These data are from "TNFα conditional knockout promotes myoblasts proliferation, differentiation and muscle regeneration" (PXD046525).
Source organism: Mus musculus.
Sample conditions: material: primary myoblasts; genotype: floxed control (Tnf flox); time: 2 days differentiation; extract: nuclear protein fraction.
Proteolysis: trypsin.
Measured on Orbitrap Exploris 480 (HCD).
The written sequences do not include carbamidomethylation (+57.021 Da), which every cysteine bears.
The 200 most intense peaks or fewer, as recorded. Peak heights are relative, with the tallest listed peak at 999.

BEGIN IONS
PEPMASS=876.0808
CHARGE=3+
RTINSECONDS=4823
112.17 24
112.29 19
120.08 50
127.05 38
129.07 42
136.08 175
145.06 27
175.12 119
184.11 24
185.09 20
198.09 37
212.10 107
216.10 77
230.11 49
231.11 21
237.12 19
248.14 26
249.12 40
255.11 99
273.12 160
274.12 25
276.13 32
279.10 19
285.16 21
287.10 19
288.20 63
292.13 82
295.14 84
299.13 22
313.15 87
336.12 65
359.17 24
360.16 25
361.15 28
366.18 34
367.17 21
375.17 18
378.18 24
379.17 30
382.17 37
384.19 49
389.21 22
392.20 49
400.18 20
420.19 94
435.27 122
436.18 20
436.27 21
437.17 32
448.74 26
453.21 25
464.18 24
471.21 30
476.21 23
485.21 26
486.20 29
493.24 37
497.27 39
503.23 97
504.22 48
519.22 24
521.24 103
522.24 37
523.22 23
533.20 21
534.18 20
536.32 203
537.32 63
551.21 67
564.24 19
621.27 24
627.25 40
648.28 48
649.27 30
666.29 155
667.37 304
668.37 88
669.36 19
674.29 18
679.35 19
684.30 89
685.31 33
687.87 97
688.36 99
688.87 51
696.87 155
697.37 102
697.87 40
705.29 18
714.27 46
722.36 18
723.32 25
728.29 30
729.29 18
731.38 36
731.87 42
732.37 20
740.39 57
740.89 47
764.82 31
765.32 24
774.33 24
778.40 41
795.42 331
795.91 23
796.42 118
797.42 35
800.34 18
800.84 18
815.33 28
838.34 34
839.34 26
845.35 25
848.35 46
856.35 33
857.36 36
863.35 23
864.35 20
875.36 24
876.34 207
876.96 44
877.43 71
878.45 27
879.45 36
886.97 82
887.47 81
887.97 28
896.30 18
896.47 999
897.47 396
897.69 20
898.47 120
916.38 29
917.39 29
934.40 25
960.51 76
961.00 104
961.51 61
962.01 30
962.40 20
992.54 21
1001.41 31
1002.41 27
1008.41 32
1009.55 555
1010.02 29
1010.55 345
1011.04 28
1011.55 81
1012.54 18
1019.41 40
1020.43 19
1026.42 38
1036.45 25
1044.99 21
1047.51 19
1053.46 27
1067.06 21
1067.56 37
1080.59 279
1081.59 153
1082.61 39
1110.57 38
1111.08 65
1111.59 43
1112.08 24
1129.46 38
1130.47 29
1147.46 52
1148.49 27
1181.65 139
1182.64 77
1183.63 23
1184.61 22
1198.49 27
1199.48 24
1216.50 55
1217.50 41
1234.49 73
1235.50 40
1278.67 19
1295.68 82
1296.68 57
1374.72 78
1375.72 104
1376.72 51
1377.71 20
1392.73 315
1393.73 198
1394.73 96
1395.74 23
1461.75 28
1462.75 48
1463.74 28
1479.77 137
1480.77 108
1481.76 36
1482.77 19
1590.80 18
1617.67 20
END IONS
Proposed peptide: GSQFTYGDYQSPNTAITQMTFLR (0.99)
Molecular formula: C116H172N30O38S; Explained intensity: 76%; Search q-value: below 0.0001; Protein match: Collagen alpha-2(V) chain (Col5a2, Q3U962); Location: 1367-1389; Taxon: Mus musculus; Order taken from the database: G1-S2, G7-D8
Marked peaks: y7 = 896.47, y8 = 1009.55, y7 iso1 = 897.47, y8 iso1 = 1010.55, y6 = 795.42, y12 = 1392.73, y5 = 667.37, y9 = 1080.59, y4 = 536.32, y12 iso1 = 1393.73, imm. Y = 136.08, b3 = 273.12, b6-H2O = 666.29, y12^2+ = 696.87, y9 iso1 = 1081.59, y10 = 1181.65, y13 = 1479.77, y3 = 435.27, y7 iso2 = 898.47, y1 = 175.12, y6 iso1 = 796.42, y13 iso1 = 1480.77, PN internal = 212.10, y12-NH3 = 1375.72, b5 = 521.24, y12^2+ iso1 = 697.37, b3-H2O = 255.11, y12-NH3^2+ = 688.36, b5-H2O = 503.23, y12-H2O^2+ = 687.87, y12 iso2 = 1394.73, b4 = 420.19, b6 = 684.30, y5 iso1 = 668.37, QSP internal = 313.15, QSP-H2O internal = 295.14, YQ internal = 292.13, y11 = 1295.68, y8 iso2 = 1011.55, y12-H2O = 1374.72, y10 iso1 = 1182.64, SQ internal = 216.10, b11 = 1234.49, YGD internal = 336.12, y4 iso1 = 537.32, y2 = 288.20, y11 iso1 = 1296.68, y13^2+ = 740.39, b11-H2O = 1216.50, b10 = 1147.46, y12-NH3 iso1 = 1376.72, y12-NH3^2+ iso1 = 688.87, imm. F = 120.08, PNTA internal = 384.19, TQ internal = 230.11, a4 = 392.20, y13-NH3 = 1462.75, y13^2+ iso1 = 740.89, y13-NH3^2+ = 731.87, y6-NH3 = 778.40, b11-H2O iso1 = 1217.50, b9 = 1019.41, y12^2+ iso2 = 697.87, b11 iso1 = 1235.50, FT internal = 249.12, PNTAI internal = 497.27, b10-H2O = 1129.46, b2-H2O = 127.05, b5 iso1 = 522.24, SQ-H2O internal = 198.09, y13-H2O^2+ = 731.38, y13 iso2 = 1481.76, y7-NH3 = 879.45, y6 iso2 = 797.42, b8-H2O = 838.34, b8 = 856.35, QF internal = 276.13, TYGD internal = 437.17, b9-H2O = 1001.41, YQS internal = 379.17, b10-H2O iso1 = 1130.47, YQS-H2O internal = 361.15, y13-H2O = 1461.75, y13-NH3 iso1 = 1463.74, b9-H2O iso1 = 1002.41, y7-H2O = 878.45, b2 = 145.06, QF-CO internal = 248.14, y7^2+ = 448.74, b8-H2O iso1 = 839.34, b3 iso1 = 274.12, GDYQ internal = 464.18, PN-CO internal = 184.11, y12 iso3 = 1395.74, YQSP internal = 476.21, y6-H2O^2+ = 389.21, SPN internal = 299.13, y18-NH3^2+ = 1044.99, y8-NH3 = 992.54, y3 iso1 = 436.27, FT-H2O internal = 231.11, SP internal = 185.09, y13-NH3^2+ iso1 = 732.37, b15 = 1617.67, SPNT internal = 400.18, y13 iso3 = 1482.77, DY internal = 279.10, y14-NH3 = 1590.80